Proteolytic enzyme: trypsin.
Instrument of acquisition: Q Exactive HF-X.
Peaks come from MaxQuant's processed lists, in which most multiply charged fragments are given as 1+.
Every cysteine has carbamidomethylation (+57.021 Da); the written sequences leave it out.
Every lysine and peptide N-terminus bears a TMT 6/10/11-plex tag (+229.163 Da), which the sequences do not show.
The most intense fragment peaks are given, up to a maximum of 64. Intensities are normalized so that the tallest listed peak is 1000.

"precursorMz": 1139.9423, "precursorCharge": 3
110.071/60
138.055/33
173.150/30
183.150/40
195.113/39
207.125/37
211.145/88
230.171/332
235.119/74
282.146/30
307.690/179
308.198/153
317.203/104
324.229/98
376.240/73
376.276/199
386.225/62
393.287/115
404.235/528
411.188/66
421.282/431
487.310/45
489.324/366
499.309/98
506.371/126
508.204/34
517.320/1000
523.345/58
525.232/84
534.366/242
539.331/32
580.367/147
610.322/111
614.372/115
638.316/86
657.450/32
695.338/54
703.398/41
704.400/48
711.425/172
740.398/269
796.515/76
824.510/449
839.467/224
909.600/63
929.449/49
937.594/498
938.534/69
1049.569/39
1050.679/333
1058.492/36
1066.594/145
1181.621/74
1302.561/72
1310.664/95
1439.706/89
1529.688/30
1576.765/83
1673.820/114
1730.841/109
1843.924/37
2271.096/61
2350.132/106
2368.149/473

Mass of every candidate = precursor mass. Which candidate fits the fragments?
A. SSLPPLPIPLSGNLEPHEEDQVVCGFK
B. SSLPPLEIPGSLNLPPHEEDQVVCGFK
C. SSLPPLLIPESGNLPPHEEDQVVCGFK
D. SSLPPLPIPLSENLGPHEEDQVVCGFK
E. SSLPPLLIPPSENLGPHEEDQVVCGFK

SSLPPLLIPPSENLGPHEEDQVVCGFK, labeled E.

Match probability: 99%
Peak labels:
376.276,y1
523.345,y2
580.367,y3
740.398,y4
839.467,y5
938.534,y6
1066.594,y7
1181.621,y8
1310.664,y9
1439.706,y10
1576.765,y11
1673.820,y12
1730.841,y13
1843.924,y14
2271.096,y18
2368.149,y19
317.203,b1
404.235,b2
517.320,b3
614.372,b4
711.425,b5
824.510,b6
937.594,b7
1050.679,b8
1049.569,y7-NH3
2350.132,y19-H2O
386.225,b2-H2O
499.309,b3-H2O
376.240,a2
489.324,a3
796.515,a6
909.600,a7
183.150,int(LP-CO)
195.113,int(PP)
207.125,int(PH-CO)
211.145,int(LP)
235.119,int(PH)
282.146,int(PPS)
308.198,int(LPP)
324.229,int(PLL)
411.188,int(PPSE)
421.282,int(LPPL)
525.232,int(PPSEN)
534.366,int(PPLLI)
638.316,int(PPSENL)
110.071,imm. H
230.171,tag ion